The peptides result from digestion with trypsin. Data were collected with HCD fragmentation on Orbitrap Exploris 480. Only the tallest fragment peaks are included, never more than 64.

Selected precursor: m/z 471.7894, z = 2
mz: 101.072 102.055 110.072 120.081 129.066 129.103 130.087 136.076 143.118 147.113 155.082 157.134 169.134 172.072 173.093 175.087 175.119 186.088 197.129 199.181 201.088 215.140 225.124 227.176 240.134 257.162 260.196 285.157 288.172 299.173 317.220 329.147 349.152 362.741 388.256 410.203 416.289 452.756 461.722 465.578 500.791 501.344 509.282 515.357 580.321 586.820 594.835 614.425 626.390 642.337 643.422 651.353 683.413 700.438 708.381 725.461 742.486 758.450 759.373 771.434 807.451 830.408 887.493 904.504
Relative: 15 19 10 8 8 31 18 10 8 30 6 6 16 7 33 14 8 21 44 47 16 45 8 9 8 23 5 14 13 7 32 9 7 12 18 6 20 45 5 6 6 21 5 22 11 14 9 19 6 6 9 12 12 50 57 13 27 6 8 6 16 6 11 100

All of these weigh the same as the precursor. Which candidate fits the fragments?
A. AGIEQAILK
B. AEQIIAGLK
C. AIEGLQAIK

AEQIIAGLK (B). Matched b and y ions by option: 3 for A, 9 for B and 3 for C.

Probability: 90%
Ions assigned:
| m/z | ion |
|---|---|
| 147.113 | y1 |
| 260.196 | y2 |
| 317.220 | y3 |
| 388.256 | y4 |
| 501.344 | y5 |
| 614.425 | y6 |
| 742.486 | y7 |
| 201.088 | b2 |
| 329.147 | b3 |
| 129.103 | y1-H2O |
| 130.087 | y1-NH3 |
| 725.461 | y7-NH3 |
| 173.093 | a2 |
| 101.072 | imm(Q) |
| 102.055 | imm(E) |
Probably mixed in: IIGGGLPVGAYGGKR, charge 3, m/z 472.28; its peaks: y1 175.119, b2 227.176, y5 580.321, y7 708.381, y8 807.451, y9 904.504